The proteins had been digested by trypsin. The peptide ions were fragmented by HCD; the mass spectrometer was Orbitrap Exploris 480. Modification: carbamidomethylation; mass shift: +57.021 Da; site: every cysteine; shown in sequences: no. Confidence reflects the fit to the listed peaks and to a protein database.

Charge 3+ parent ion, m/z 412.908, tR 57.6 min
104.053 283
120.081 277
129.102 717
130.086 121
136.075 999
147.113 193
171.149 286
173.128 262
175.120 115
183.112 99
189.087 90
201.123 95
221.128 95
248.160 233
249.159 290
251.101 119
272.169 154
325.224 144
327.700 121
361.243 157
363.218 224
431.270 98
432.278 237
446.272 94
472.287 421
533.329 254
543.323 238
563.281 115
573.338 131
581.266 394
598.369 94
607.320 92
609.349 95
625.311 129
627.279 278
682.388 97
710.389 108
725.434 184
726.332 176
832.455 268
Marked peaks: 136.075 is imm. Y | 129.102 is y1-H2O | 249.159 is a2 | 104.053 is imm. M | 832.455 is y8 | 533.329 is y5 | 432.278 is y4 | 248.160 is y2 | 147.113 is y1 | 361.243 is y3 | 573.338 is b5 | 130.086 is y1-NH3
Best match: YLKPAMTALTK (good)
Mods: none
Calculated mass: 1235.6948 Da
Bond coverage: 7 of 10
Neutral mass: 1235.702 Da